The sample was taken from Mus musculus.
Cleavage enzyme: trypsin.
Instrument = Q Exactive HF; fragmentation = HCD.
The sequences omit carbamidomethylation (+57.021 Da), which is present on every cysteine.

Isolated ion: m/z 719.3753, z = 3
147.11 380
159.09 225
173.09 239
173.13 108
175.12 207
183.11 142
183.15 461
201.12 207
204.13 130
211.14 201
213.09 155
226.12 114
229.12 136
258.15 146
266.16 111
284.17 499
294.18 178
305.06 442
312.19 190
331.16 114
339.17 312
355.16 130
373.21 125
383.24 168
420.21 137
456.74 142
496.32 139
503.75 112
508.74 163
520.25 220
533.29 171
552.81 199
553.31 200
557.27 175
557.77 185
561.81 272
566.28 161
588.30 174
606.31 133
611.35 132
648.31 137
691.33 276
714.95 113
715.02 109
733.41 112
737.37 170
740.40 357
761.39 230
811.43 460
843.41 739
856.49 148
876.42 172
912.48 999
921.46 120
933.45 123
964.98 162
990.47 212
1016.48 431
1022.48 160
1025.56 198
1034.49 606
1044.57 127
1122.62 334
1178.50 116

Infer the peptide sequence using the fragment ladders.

Precursor (3+) at m/z 719.3753: neutral mass 2155.104 Da.

The y ladder begins at 19.018 (water plus a proton) and is read from the C-terminus:
y1 147.11: +128.09 = K
y2 284.17: +137.06 = H
y3 383.24: +99.07 = V
y4 496.32: +113.08 = L/I
y5 611.35: +115.03 = D
y6 740.40: +129.05 = E
y7 811.43: +71.03 = A
y8 912.48: +101.05 = T
y9 1025.56: +113.08 = L/I
y10 1122.62: +97.06 = P
Subtracting the last y ion from MH+: 1033.49 = a gap that this step does not resolve

b ions read from the N-terminal end; the starting point is a proton (1.007):
b2 213.09: +212.08 = perhaps D + P (order unknown)
b? 520.25: +307.16 = a gap that this step does not resolve
b? 648.31: +128.06 = Q
b? 761.39: +113.08 = L/I
b? 876.42: +115.03 = D
b? 933.45: +57.03 = G
b? 1034.49: +101.04 = T

What the steps support is [212.08][307.16]QLDGTPLTAEDLVHK; they leave the rest open. Leu and Ile weigh the same, so both are written L.

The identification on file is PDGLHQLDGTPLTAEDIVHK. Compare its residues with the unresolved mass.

Gap 212.08 -> PD (212.080)
Gap 307.16 -> GLH (307.164)
Its calculated mass is 2155.091 Da, and the precursor gives 2155.104.

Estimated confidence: almost certain
Explained peaks: 147.11 is y1, 173.09 is int(TA), 183.15 is int(PL-28), 201.12 is int(LD-28), 211.14 is int(PL), 213.09 is b2, 229.12 is int(LD), 266.16 is y2-18, 284.17 is y2, 294.18 is int(TPL-18), 312.19 is int(TPL), 383.24 is y3, 456.74 is y8^2, 496.32 is y4, 508.74 is b10-18^2, 520.25 is b5, 552.81 is y10-18^2, 553.31 is y10-18^2+i, 557.27 is b11-18^2, 557.77 is b11-18^2+i, 561.81 is y10^2, 566.28 is b11^2, 611.35 is y5, 648.31 is b6, 740.40 is y6, 761.39 is b7, 811.43 is y7, 876.42 is b8, 912.48 is y8, 933.45 is b9, 1016.48 is b10-18, 1025.56 is y9, 1034.49 is b10, 1122.62 is y10